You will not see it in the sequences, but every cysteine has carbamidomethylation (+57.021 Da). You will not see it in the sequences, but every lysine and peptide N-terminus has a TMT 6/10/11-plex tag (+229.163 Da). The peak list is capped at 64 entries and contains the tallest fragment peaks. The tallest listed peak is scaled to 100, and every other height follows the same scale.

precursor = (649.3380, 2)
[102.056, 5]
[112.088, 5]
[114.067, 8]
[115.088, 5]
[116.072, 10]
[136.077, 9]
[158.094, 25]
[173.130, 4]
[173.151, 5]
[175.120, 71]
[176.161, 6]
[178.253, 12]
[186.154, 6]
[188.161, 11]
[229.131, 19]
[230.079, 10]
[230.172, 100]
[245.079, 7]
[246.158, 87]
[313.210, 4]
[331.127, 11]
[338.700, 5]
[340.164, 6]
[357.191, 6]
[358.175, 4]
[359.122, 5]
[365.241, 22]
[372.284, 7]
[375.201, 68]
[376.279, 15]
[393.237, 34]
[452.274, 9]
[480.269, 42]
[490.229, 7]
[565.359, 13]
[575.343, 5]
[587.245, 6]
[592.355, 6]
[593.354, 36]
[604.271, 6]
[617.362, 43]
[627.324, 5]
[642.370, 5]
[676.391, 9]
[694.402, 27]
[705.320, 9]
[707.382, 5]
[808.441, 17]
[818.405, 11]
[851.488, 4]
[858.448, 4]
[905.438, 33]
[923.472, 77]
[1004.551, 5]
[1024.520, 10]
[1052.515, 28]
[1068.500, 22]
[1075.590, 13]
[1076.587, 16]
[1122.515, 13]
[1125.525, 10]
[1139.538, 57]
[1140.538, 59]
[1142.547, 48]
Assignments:
ion	m/z
y1 +R	175.12
y2 +A	246.16
y3 +E	375.20
y4 +D	490.23
y5 +N	604.27
y6 +T	705.32
y7 +L	818.41
y8 +S	905.44
b1 +Y	393.24
b2 +S	480.27
b3 +L	593.35
b4 +T	694.40
b5 +N	808.44
b6 +D	923.47
b7 +E	1052.52
y1-NH3	158.09
y2-NH3	229.13
y3-H2O	357.19
y3-NH3	358.18
y5-NH3	587.25
b3-H2O	575.34
b4-H2O	676.39
a1	365.24
a2	452.27
a3	565.36
a7	1024.52
int(ND)	230.08
int(DE)	245.08
int(TND)	331.13
int(NDE)	359.12
E immonium	102.06
R-NH3 immonium	112.09
Y immonium	136.08
tag ion	230.17
Match: YSLTNDEAR
Conf.: high
Chemical formula: C52[13C]4H89N14[15N]O20; Theoretical neutral mass: 1296.6513 Da; Explained intensity: 67%; From protein: Superfamily I DNA/RNA helicase (Dhaf_0634, B8FV53); Position in protein: 809-817; Protein's organism: Desulfitobacterium hafniense; Order not fixed by the main ion series: none

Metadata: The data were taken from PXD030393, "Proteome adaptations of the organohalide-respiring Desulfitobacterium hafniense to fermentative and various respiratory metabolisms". Species of origin: Desulfitobacterium hafniense DCB-2. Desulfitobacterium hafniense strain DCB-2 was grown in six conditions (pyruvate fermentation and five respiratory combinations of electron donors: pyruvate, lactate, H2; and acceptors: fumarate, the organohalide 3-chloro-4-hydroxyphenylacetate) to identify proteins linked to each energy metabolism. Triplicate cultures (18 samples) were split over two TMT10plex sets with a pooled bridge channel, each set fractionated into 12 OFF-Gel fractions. Experimental condition: strain: DCB-2; material: cells; extract: OFF-Gel peptide fraction; fraction: 01. The digesting enzyme was trypsin. Run on Orbitrap Fusion Lumos, fragmented with HCD.